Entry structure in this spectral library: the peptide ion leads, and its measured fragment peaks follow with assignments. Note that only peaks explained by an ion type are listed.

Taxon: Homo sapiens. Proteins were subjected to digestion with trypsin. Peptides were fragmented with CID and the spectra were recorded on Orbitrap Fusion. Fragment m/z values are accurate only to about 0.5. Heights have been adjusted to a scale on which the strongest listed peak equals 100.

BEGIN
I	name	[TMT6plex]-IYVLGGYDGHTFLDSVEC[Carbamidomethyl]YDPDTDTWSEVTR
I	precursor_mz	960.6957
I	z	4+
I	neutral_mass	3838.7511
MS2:
375.28;5.6 y3
504.19;5.1 y4
591.36;24.7 y5
592.32;5.7 y5 iso1
654.20;66.9 y11++
777.42;33.8 y6
833.35;8.7 b13++
872.89;6.0 y14++
878.42;9.2 y7
890.92;9.4 b14++
934.49;6.6 b15++
937.31;5.8 y15++
983.97;14.6 b16++
993.41;8.9 y8
1048.53;28.0 b17++
1094.48;6.0 y9
1210.43;56.3 b19++
1267.91;92.2 b20++
1268.74;100.0 y21++
1288.51;5.8 y11-H2O
1306.70;33.1 y11
1307.58;23.8 y11 iso1
1421.59;9.6 y12
1422.77;9.5 y12 iso1
1533.13;7.0 y26++
END
P(correct): 0.99

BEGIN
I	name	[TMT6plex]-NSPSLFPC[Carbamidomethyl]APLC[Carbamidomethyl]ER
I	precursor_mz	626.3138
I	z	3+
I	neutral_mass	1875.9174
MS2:
438.45;14.2 b6++
487.05;2.0 b7++
502.05;100.0 y8++
602.17;3.1 b9++
615.34;1.3 b4
674.34;7.5 y5
728.41;13.9 b5
729.57;6.9 b5 iso1
875.48;33.5 b6
876.64;22.0 b6 iso1
905.42;1.8 y7
1002.50;17.0 y8
1003.47;12.0 y8 iso1
END
P(correct): 0.99

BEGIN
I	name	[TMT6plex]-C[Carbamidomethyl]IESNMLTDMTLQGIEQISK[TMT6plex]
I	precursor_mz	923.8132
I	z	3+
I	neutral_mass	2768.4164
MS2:
376.26;28.2 y1
463.22;45.8 y2
464.14;12.8 y2 iso1
576.54;23.9 y3
704.37;12.3 y4
712.80;8.6 b10++
754.50;22.7 b11-H2O++
763.47;27.0 b11++
811.09;39.6 b12-H2O++
820.14;6.4 b12++
833.57;37.4 y5
884.23;6.9 b13++
903.56;12.3 y14++ or b14-H2O++
912.24;30.0 b14++
968.96;22.2 b15++ or y15++
1003.64;30.3 y7
1004.51;14.0 y7 iso1
1033.75;18.9 b16++
1077.54;13.0 b7
1131.60;7.2 y8
1154.13;100.0 b18++
1178.36;14.9 b8
1197.71;33.5 b19++
1424.57;7.4 b10
1766.87;7.9 b13
END
P(correct): 0.99